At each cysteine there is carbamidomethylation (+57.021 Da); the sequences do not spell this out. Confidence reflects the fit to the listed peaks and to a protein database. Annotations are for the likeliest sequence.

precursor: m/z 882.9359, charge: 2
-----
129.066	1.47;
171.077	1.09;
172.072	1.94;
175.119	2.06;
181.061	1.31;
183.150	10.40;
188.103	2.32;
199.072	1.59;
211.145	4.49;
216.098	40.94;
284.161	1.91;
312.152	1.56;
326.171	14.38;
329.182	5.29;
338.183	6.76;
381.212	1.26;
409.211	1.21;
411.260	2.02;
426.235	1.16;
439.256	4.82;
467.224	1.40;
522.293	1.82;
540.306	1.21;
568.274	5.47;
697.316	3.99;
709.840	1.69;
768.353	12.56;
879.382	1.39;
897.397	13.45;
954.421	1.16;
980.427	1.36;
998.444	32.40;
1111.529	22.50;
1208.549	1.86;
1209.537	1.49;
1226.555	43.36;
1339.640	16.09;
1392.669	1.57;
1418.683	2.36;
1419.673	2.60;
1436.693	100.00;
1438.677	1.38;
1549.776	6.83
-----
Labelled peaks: 175.119 is y1+; 183.150 is LP-CO internal; 188.103 is a2+; 199.072 is b2-NH3+; 211.145 is LP internal; 216.098 is b2+; 312.152 is b3-NH3+; 326.171 is PID internal; 329.182 is b3+; 338.183 is y2+; 409.211 is b4-NH3+; 426.235 is b4+; 439.256 is LPID internal; 467.224 is y3+; 522.293 is b5-NH3+; 540.306 is PIDLT internal; 568.274 is y4+; 697.316 is y5+; 709.840 is y12-H2O++; 768.353 is y6+; 879.382 is y7-H2O+; 897.397 is y7+; 980.427 is y8-H2O+; 998.444 is y8+; 1111.529 is y9+; 1208.549 is y10-H2O+; 1209.537 is y10-NH3+; 1226.555 is y10+; 1339.640 is y11+; 1418.683 is y12-H2O+; 1419.673 is y12-NH3+; 1436.693 is y12+; 1549.776 is y13+
Likeliest peptide: TNLPIDLTEAETEYR
Estimated confidence: 0.99
Runners-up: none found
Calculated monoisotopic mass: 1763.8578 Da | Precursor error: -0.3 ppm | Matched intensity: 96% | Observed mass: 1763.857 Da | Order not fixed by the main ion series: T1-N2

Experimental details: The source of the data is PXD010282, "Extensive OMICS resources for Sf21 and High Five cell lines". Organisms in this study: Spodoptera frugiperda and Trichoplusia ni. The sample: strain: High Five; material: cells; extract: tryptic peptides, high pH reversed-phase prefractionated; method: MaxQuant Andromeda peak list, HCD FTMS. The digesting enzyme was trypsin. Fragment m/z values are singly charged equivalents where a charge could be assigned, and as recorded otherwise.